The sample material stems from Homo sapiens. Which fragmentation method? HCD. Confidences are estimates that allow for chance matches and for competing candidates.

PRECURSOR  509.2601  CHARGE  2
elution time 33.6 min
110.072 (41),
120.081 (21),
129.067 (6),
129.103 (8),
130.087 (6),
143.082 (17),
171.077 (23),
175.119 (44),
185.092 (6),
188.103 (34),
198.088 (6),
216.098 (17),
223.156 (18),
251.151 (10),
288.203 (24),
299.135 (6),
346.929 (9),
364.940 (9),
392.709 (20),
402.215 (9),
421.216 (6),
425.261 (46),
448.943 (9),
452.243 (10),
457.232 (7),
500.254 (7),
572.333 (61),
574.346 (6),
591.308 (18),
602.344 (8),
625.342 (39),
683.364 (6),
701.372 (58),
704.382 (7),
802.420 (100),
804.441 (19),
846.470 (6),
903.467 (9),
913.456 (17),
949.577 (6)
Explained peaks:
y1 +R	175.119
y2 +L	288.203
y3 +H	425.261
y4 +F	572.333
y5 +E	701.372
y6 +T	802.420
y7 +T	903.467
y7^2+	452.243
b2 +NT	216.098
y5-H2O	683.364
y6-H2O^2+	392.709
b2-H2O	198.088
b3-H2O	299.135
a2	188.103
prec-H2O^2+	500.254
int. HL-CO	223.156
int. HL	251.151
immonium H	110.072
immonium F	120.081
First choice: NTTEFHLR
Match confidence: very strong
Formula: C44H68N14O14
Theoretical neutral mass: 1016.5039 Da
Error: +1.7 ppm
Organism: Homo sapiens
Observed mass: 1016.506 Da
Stretches of unproven order: none